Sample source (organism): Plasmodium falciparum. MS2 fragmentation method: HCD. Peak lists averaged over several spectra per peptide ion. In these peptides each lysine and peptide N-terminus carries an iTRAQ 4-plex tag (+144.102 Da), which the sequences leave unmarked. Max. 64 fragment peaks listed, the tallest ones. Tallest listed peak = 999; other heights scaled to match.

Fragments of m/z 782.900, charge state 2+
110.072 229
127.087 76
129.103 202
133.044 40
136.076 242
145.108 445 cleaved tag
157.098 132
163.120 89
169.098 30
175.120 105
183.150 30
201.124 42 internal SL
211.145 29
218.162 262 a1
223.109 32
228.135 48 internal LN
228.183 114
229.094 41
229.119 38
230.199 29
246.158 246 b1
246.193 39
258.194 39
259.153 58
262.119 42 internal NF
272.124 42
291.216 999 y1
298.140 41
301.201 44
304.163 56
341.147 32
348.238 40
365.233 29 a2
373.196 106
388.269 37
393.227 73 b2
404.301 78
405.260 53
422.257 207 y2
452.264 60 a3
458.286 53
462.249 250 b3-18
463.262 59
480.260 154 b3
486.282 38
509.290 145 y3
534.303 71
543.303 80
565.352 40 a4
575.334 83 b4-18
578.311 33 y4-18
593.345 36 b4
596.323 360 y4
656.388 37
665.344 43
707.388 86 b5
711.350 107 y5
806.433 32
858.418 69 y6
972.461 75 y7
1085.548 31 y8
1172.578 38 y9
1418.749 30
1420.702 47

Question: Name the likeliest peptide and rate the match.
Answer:
#1 TFSLNFDSSMK [99%]

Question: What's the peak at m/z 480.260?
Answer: m/z 480.260 is assigned as b3, that is, the first 3 residues (TFS), charge 1+.

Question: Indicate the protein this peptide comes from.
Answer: Ubiquitin carboxyl-terminal hydrolase UCH54 (UCH54, Q8IIJ6), residues 170 to 180.